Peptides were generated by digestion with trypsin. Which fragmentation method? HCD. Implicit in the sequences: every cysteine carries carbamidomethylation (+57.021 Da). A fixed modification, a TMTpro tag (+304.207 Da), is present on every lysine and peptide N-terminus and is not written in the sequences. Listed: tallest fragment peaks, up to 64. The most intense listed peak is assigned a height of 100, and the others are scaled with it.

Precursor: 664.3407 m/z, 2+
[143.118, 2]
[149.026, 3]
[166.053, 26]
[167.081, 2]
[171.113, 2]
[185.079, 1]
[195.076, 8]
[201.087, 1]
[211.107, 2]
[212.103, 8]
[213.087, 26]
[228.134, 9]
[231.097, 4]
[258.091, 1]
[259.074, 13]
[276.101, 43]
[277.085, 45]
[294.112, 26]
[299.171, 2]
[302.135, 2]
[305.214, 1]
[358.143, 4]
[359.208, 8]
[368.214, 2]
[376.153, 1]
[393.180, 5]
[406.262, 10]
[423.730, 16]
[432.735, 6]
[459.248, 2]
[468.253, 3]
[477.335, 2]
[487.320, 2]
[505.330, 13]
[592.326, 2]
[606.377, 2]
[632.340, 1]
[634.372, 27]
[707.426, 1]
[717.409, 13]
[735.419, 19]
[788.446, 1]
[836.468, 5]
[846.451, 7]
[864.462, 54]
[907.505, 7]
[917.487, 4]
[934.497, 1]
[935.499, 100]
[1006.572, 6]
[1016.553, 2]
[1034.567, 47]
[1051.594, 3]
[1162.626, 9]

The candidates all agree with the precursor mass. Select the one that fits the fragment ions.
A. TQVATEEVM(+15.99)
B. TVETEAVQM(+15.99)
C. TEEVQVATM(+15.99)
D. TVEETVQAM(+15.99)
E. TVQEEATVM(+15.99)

B
Count of matched b and y ions: 3 for A, 11 for B, 3 for C, 6 for D and 4 for E.

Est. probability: 0.99
Fragment matches: {"166.053": "y1", "294.112": "y2", "393.180": "y3", "406.262": "b1", "505.330": "b2", "634.372": "b3", "735.419": "b4", "864.462": "b5", "935.499": "b6", "1034.567": "b7", "1162.626": "b8", "276.101": "y2-H2O", "277.085": "y2-NH3", "376.153": "y3-NH3", "487.320": "b2-H2O", "717.409": "b4-H2O", "846.451": "b5-H2O", "917.487": "b6-H2O", "1016.553": "b7-H2O", "477.335": "a2", "606.377": "a3", "707.426": "a4", "836.468": "a5", "907.505": "a6", "1006.572": "a7", "632.340": "precursor-CH4SO++", "143.118": "AV-CO internal", "171.113": "AV internal", "201.087": "EA internal", "213.087": "ET-H2O internal", "228.134": "VQ internal", "231.097": "ET internal", "299.171": "AVQ internal", "302.135": "TEA internal", "305.214": "tag ion"}